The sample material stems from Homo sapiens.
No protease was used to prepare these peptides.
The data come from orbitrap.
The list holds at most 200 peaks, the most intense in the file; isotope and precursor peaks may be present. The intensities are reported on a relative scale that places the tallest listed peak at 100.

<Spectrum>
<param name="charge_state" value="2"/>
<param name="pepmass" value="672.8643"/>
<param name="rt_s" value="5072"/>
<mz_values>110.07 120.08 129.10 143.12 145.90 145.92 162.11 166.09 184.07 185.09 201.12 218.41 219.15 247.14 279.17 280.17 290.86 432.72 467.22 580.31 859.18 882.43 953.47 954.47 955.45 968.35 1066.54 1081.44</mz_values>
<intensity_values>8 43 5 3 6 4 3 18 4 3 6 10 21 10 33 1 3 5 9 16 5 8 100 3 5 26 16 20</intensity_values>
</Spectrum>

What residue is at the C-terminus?
Phenylalanine, F.

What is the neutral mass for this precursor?
Neutral mass = 2 × (m/z − 1.00728) = 1343.714 Da.

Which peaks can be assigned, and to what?
y1 +F (166.09); y2 +L (279.17); b2 +TV (201.12); b4 +HE (467.22); b5 +L (580.31); b8 +TSN (882.43); b9 +A (953.47); b10 +I (1066.54); b8-18^2 (432.72); Imm-H (110.07); Imm-F (120.08); y2 M+1 (280.17); b9 M+1 (954.47)

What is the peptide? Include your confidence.
TVHELTSNAILF
Conf.: confident